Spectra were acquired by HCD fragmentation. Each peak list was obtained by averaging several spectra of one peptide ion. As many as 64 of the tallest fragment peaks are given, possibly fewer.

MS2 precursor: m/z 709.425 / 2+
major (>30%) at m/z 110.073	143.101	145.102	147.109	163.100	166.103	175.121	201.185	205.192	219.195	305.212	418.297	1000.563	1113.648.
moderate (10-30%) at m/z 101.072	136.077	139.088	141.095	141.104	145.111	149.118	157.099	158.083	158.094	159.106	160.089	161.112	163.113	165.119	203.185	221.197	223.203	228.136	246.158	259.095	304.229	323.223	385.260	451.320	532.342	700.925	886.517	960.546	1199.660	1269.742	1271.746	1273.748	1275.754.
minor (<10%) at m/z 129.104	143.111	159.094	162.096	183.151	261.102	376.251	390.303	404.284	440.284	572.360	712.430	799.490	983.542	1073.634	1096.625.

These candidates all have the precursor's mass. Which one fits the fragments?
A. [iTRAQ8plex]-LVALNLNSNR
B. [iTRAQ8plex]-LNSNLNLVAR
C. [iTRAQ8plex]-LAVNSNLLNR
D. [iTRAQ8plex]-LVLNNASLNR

(B)
Totals of matched b and y ions: 3 for A, 10 for B, 3 for C and 3 for D.

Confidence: 0.99
Identified fragments: 175.121 y(1), 1000.563 y(9), 418.297 b(1), 305.212 cleaved tag, 886.517 y(8), 700.925 precursor-NH3^2, 532.342 b(2), 246.158 y(2), 960.546 b(6), 158.094 y(1)-NH3, 390.303 a(1), 983.542 y(9)-NH3, 440.284 int(LNLV), 799.490 y(7), 1073.634 b(7), 572.360 y(5)